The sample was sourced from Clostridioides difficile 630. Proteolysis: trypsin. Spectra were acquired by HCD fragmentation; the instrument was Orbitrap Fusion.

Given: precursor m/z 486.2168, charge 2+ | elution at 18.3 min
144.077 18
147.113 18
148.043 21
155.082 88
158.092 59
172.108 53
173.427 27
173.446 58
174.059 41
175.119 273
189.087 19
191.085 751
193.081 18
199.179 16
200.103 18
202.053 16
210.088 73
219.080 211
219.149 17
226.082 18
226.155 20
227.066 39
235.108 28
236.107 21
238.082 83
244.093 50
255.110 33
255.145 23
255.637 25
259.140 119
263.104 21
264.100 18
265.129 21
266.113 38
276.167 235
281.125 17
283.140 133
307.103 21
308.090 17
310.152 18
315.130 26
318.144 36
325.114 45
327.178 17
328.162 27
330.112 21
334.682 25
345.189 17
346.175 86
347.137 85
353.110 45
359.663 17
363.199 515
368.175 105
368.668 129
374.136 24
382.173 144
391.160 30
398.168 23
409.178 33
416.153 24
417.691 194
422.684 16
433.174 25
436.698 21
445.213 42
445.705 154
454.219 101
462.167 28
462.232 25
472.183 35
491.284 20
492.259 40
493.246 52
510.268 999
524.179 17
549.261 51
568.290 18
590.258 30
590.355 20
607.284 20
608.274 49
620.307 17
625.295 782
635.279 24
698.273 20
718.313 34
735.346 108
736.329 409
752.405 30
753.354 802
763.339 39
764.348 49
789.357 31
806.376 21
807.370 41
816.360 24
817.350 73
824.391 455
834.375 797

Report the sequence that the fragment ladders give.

The precursor appears at m/z 486.2168 with charge 2+; its neutral mass is 970.419 Da.

y series, read from the C-terminus, beginning at water plus a proton (19.018):
y1 175.119: +156.101 = R
y2 276.167: +101.048 = T
y3 363.199: +87.032 = S
y4 510.268: +147.069 = F
y5 625.295: +115.027 = D
y6 753.354: +128.059 = Q
y7 824.391: +71.037 = A
Mass difference, last y ion to MH+: 147.04 = M(+15.99)

From the N-terminus, the b series, with one proton (1.007) as its origin:
b2 219.080: +218.073 = a gap that may be A + M(+15.99), or M + S (this step gives no order)
b3 347.137: +128.057 = Q
b4 462.167: +115.030 = D

The matching peptide is M(ox)AQDFSTR; 970.418 Da is its calculated mass.

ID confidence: confident
Fragment annotation: b2-CH4SO 155.082 | y1-NH3 158.092 | AQ-CO internal 172.108 | y1 175.119 | ST internal 189.087 | a2 191.085 | AQ internal 200.103 | b2 219.080 | FS internal 235.108 | QD internal 244.093 | y4++ 255.637 | y2-NH3 259.140 | DF internal 263.104 | y2 276.167 | b3-CH4SO 283.140 | AQD internal 315.130 | b3-NH3 330.112 | y3-H2O 345.189 | y3-NH3 346.175 | b3 347.137 | y3 363.199 | y6-H2O++ 368.175 | y6-NH3++ 368.668 | QDF internal 391.160 | b4-CH4SO 398.168 | parent-CH4SO++ 454.219 | b4 462.167 | y4-H2O 492.259 | y4-NH3 493.246 | y4 510.268 | y5-H2O 607.284 | y5-NH3 608.274 | y5 625.295 | y6-H2O 735.346 | y6-NH3 736.329 | y6 753.354 | y7-H2O 806.376 | y7-NH3 807.370 | y7 824.391